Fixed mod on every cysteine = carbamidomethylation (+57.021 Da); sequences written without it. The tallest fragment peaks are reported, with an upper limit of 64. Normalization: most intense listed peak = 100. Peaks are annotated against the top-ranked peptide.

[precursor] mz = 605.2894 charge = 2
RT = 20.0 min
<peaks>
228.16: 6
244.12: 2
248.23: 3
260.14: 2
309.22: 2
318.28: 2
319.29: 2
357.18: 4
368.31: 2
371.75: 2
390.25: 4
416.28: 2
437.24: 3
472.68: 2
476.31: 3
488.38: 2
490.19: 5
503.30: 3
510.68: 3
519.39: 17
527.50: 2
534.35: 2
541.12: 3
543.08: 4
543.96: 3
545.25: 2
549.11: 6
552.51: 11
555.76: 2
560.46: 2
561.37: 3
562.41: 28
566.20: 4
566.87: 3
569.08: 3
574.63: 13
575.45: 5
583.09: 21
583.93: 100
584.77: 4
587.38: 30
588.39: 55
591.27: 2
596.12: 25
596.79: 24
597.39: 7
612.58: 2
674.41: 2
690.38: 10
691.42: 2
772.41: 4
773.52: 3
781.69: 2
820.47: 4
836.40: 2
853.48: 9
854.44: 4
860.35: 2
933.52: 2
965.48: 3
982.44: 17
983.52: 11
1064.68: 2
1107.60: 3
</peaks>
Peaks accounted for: y3 +QDK at 390.25 | y4 +E at 519.39 | y4(2+) at 260.14 | y5 +K(carb) at 690.38 | y6 +Y at 853.48 | y7 +E at 982.44 | b2 +IN at 228.16 | b3 +E at 357.18 | b5 +YK(carb) at 691.42 | b6 +E at 820.47 | y2-H2O at 244.12 | y6-NH3 at 836.40 | y7-NH3 at 965.48 | b4-NH3 at 503.30 | b5-NH3 at 674.41 | parent-H2O(2+) at 596.12 | y6 isotope at 854.44 | y7 isotope at 983.52
Possible sequences:
* INEYK(carb)EQDK - high
Modified residues: carbamylation on K5
Elemental formula: C51H80N14O20
Calculated mass: 1208.5673 Da
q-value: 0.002

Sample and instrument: The biological source of the sample is Bacillus subtilis subsp. subtilis str. 168. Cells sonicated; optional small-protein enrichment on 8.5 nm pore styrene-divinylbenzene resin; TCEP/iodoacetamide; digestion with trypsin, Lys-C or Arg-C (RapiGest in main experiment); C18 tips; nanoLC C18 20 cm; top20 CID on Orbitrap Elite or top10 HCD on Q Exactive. Recorded for this sample: strain: 168 trp+; material: cells; extract: Lys-C digest; method: LTQ Orbitrap Elite, CID. Protease for the digest: trypsin. Fragmentation used: CID. MS2 resolution: low (0.5 m/z tolerance).